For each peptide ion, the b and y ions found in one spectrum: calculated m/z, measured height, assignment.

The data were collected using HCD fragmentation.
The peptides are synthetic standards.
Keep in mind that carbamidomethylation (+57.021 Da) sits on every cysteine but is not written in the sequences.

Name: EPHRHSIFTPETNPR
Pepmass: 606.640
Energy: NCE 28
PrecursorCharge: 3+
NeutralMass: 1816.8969
mzs: [175.119,227.103,272.172,329.164,357.182,372.680,386.215,407.706,429.222,481.241,487.262,502.757,520.263,553.281,601.807,616.305,649.828,657.322,666.328,713.358,727.879,744.354,796.408,814.405,844.934,857.438,961.474,1004.506,1074.558,1105.554,1161.590]
intensities: [0.7,3.2,3.1,1.9,49.4,9.0,1.8,10.6,11.0,0.7,13.0,14.0,1.3,13.2,0.5,9.5,1.2,4.6,0.7,100.0,5.7,1.5,10.8,24.5,1.0,2.8,29.0,2.7,4.2,2.3,1.7]
assignment: ["y1","b2","y2","b5++","y6++","b6++","y3","y7++","b7++","y8++","y4","b8++","b4","b9++","b10++","y5","y11++","b5","b11++","y6","y12++","b6","y13++","y7","y14++","b7","y8","b8","y9","b9","y10"]

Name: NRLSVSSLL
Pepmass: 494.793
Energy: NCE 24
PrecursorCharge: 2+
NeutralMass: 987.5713
mzs: [132.102,245.186,372.704,437.771,570.336,657.368,744.400,857.484,874.536]
intensities: [75.5,29.3,11.0,100.0,11.7,12.6,68.3,54.7,14.9]
assignment: ["y1","y2","b7++","y8++","b5","b6","b7","b8","y8"]

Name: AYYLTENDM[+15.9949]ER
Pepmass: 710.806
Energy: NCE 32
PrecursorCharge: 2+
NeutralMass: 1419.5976
mzs: [175.119,235.108,304.162,398.171,405.158,451.197,455.682,511.255,512.224,566.224,593.756,612.303,680.267,809.309,910.357,1023.441,1186.505]
intensities: [12.7,100.0,4.6,56.6,0.8,13.9,3.7,2.1,1.7,7.5,1.1,1.4,28.4,32.6,89.5,38.5,17.6]
assignment: ["y1","b2","y2","b3","y6++","y3","y7++","b4","y8++","y4","y9++","b5","y5","y6","y7","y8","y9"]

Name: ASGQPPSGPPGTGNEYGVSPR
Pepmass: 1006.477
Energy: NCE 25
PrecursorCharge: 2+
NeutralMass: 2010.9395
mzs: [272.172,344.156,359.204,441.209,515.294,538.262,625.294,665.823,678.357,682.315,694.334,779.368,807.400,834.902,978.464,1034.490,1079.512,1136.533,1233.586,1330.639,1387.660,1474.692,1571.745,1653.750,1668.798,1740.782]
intensities: [10.8,3.4,23.9,3.0,7.2,2.7,8.7,6.7,5.6,17.4,2.5,2.8,3.0,100.0,5.4,3.1,2.5,4.2,5.9,30.2,17.2,3.5,9.7,5.3,3.1,3.0]
assignment: ["y2","b4","y3","b5","y5","b6","b7","y13++","y6","b8","y14++","b9","y7","y17++","y9","b12","y10","y11","y12","y13","y14","y15","y16","b18","y17","b19"]